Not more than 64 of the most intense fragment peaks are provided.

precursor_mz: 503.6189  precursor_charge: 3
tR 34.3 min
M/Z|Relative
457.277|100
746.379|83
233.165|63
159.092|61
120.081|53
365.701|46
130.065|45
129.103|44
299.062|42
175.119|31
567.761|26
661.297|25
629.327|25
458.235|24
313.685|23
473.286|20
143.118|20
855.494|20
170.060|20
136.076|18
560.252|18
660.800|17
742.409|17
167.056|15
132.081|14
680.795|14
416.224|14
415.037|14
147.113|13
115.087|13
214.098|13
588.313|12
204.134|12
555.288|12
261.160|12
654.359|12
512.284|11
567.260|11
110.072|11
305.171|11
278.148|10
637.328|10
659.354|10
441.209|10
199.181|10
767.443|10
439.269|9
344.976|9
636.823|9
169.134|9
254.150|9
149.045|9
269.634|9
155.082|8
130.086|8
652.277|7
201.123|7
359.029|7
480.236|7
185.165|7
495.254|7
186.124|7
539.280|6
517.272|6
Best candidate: TKNNPVLIGDPGVGK - confident, 99%
Mods: none
Molecular formula: C66H113N19O21
Precursor mass error: -0.6 ppm
Bond coverage: 8 of 14
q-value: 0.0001
Residues the ladder does not order: T1-N4, G9-D10, P11-V13
Explained peaks: 129.10: y1-H2O; 130.09: y1-NH3; 147.11: y1; 186.12: y2-H2O; 204.13: y2; 254.15: PGV internal; 269.63: b5-NH3²⁺; 278.15: b5²⁺; 441.21: b4-NH3; 457.28: y5; 458.24: b4; 555.29: b5; 629.33: y7; 637.33: b6-NH3; 654.36: b6; 742.41: y8; 767.44: b7; 855.49: y9

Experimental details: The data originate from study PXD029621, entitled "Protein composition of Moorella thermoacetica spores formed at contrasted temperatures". The biological material was derived from Moorella thermoacetica ATCC 39073. Sample conditions: strain: ATCC 39073; material: spores; treatment: sporulation at 55 °C; medium: meat liver agar; extract: total spore protein extract. enzyme=trypsin. Fragmentation by HCD; spectra measured on Exactive Plus.